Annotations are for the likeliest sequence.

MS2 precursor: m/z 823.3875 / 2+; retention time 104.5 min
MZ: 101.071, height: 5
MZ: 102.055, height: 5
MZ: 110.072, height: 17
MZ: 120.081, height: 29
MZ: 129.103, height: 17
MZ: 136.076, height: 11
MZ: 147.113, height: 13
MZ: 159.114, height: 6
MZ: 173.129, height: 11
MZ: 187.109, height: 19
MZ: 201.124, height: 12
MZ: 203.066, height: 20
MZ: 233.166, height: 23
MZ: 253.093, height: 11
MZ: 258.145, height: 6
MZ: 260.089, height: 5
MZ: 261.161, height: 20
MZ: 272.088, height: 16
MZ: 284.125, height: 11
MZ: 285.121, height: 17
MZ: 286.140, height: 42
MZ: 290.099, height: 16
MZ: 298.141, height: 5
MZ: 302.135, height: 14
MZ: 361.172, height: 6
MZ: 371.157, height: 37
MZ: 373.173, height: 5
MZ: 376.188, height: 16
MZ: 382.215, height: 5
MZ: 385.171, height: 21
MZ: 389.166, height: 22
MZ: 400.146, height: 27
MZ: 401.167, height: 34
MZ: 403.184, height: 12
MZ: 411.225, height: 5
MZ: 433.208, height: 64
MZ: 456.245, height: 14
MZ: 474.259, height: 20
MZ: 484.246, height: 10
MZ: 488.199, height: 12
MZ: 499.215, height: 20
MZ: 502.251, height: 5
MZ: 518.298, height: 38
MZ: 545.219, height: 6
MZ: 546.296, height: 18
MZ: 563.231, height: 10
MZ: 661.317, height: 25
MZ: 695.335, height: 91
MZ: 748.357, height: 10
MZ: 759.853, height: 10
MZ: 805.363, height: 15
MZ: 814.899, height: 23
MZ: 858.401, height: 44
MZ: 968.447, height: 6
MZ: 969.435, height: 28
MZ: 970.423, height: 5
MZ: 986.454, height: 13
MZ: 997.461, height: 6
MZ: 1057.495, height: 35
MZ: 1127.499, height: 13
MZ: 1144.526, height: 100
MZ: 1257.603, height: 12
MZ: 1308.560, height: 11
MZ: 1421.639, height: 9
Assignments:
y2+ +HE	285.121
y3+ +D	400.146
y4+ +V	499.215
y6+ +PV	695.335
y7+ +Y	858.401
y8+ +Q	986.454
y9+ +A	1057.495
y10+ +S	1144.526
y11+ +I	1257.603
b2+ +VS	187.109
b3+ +D	302.135
b4+ +S	389.166
b5+ +I	502.251
y8-H2O+	968.447
y8-NH3+	969.435
y10-NH3+	1127.499
b3-H2O+	284.125
b4-H2O+	371.157
a2+	159.114
a4+	361.172
a5+	474.259
internal SI-CO	173.129
internal SI	201.124
internal SD	203.066
internal DH	253.093
internal SDS-H2O	272.088
internal SDS	290.099
internal SDSI	403.184
internal PVVD	411.225
immonium Q	101.071
immonium E	102.055
immonium H	110.072
immonium Y	136.076
Peptide call: VSDSISAQYPVVDHE (prob. 0.99)
PTMs: none | Chemical formula: C71H108N18O27 | Calculated mass: 1644.7631 Da | Error: -1.6 ppm | Cleavages seen: 11 of 14 | Protein match: Succinate dehydrogenase [ubiquinone] flavoprotein subunit, mitochondrial (SDHA, P31040) | Protein's organism: Homo sapiens | Measured neutral mass: 1644.760 Da

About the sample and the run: Taxonomy: Homo sapiens. Sample conditions: method: Q Exactive, LC-MS/MS. The spectra were recorded with HCD fragmentation.